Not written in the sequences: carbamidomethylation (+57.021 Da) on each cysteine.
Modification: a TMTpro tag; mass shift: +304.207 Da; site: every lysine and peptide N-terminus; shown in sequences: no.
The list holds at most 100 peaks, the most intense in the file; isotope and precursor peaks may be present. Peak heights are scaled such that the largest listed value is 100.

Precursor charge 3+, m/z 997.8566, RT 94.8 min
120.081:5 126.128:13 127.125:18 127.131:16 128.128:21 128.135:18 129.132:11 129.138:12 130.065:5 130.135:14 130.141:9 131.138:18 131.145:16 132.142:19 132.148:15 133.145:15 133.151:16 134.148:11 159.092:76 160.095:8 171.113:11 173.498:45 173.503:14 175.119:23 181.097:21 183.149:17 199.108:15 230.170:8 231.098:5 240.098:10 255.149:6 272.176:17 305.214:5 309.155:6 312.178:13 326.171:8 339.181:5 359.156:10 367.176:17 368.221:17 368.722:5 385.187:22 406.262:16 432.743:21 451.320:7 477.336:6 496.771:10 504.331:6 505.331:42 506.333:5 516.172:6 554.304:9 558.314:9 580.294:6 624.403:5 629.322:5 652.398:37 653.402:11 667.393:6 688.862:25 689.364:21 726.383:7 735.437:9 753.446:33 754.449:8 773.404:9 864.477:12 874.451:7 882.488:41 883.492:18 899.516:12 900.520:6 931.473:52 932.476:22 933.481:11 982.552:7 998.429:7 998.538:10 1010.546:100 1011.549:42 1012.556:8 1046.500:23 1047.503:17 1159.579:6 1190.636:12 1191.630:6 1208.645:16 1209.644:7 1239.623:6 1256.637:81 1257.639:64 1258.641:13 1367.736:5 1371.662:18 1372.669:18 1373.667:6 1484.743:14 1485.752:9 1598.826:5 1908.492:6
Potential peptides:
1. TVFTEQPTWIIDPIDGTTNFVHR - 99%
Error: +0.6 ppm | Explained intensity: 80% | Bonds covered: 18 of 22 | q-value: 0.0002 | Observed mass: 2990.548 Da | Order not fixed by the main ion series: P7-T8, W9-I10, T18-N19, F20-V21
Fragment ions: b6 = 1010.546, y11 = 1256.637, immonium W = 159.092, y11 isotope = 1257.639, y8 = 931.473, b2 = 505.331, b6 isotope = 1011.549, b5 = 882.488, b3 = 652.398, b4 = 753.446, y9 = 1046.500, y1 = 175.119, y8 isotope = 932.476, int(PTW) = 385.187, int(PT-18) = 181.097, tag reporter = 128.128, tag reporter = 132.142, b5 isotope = 883.492, y12 = 1371.662, tag reporter = 128.135, y12 isotope = 1372.669, tag reporter = 127.125, tag reporter = 131.138, int(PTW-18) = 367.176, y9 isotope = 1047.503, b8 = 1208.645, tag reporter = 127.131, tag reporter = 131.145, tag reporter = 133.151, b1 = 406.262, tag reporter = 132.148, tag reporter = 133.145, int(PT) = 199.108, tag reporter = 130.135, y13 = 1484.743, tag reporter = 126.128, y2 = 312.178, y11 2nd isotope = 1258.641, tag reporter = 129.138, b8-18 = 1190.636, b5-18 = 864.477, tag reporter = 134.148, tag reporter = 129.132, b3 isotope = 653.402, int(PT-28) = 171.113, y8 2nd isotope = 933.481, int(TEQ) = 359.156, y4 = 558.314, tag reporter = 130.141, y13 isotope = 1485.752, b4-18 = 735.437, y6 = 773.404, b4 isotope = 754.449, immonium W isotope = 160.095, int(IDP) = 326.171, b6 2nd isotope = 1012.556, int(PTWIID) = 726.383, a6 = 982.552, y7 = 874.451, b8 isotope = 1209.644, y10^2 = 580.294, b8-18 isotope = 1191.630, y12 2nd isotope = 1373.667, y10 = 1159.579, a2 = 477.336, a3 = 624.403, immonium F = 120.081, b2 isotope = 506.333, cleaved tag = 305.214, int(TE) = 231.098

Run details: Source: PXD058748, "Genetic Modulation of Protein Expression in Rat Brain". Species of origin: Rattus norvegicus. Sample details: material: whole brain. For digestion, trypsin was used. MS instrument: Orbitrap Fusion | fragmentation: HCD.